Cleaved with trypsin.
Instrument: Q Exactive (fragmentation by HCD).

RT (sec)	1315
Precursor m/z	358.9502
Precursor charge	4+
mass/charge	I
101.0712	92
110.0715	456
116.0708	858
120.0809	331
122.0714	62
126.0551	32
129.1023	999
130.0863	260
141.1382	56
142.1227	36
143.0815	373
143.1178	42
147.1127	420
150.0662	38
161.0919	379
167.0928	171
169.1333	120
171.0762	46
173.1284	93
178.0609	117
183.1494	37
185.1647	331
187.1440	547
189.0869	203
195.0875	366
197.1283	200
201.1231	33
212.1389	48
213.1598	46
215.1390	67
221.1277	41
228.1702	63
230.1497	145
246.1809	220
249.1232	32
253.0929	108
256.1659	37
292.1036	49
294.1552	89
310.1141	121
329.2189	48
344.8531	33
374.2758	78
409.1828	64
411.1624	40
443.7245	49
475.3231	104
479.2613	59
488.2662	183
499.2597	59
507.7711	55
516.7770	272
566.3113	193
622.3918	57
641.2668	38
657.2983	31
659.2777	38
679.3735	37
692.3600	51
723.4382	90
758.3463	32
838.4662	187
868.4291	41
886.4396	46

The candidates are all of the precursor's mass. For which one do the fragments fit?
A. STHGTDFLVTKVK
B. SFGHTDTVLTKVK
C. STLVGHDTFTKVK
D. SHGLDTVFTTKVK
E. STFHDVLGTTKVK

The answer is C, STLVGHDTFTKVK. Per candidate, the matched b and y ions number 5 for A, 4 for B, 12 for C, 5 for D and 5 for E.

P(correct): 99%
Peaks accounted for:
147.1127  y1 +K
246.1809  y2 +V
374.2758  y3 +K
475.3231  y4 +T
622.3918  y5 +F
723.4382  y6 +T
838.4662  y7 +D
488.2662  y8^2+ +H
516.7770  y9^2+ +G
344.8531  y9^3+
566.3113  y10^2+ +V
189.0869  b2 +ST
129.1023  y1-18
130.0863  y1-17
228.1702  y2-18
479.2613  y8-18^2+
507.7711  y9-18^2+
171.0762  b2-18
161.0919  a2
294.1552  int(VGH)
310.1141  int(GHD)
329.2189  int(TKV)
409.1828  int(VGHD)
411.1624  int(GHDT)
110.0715  Imm-H
120.0809  Imm-F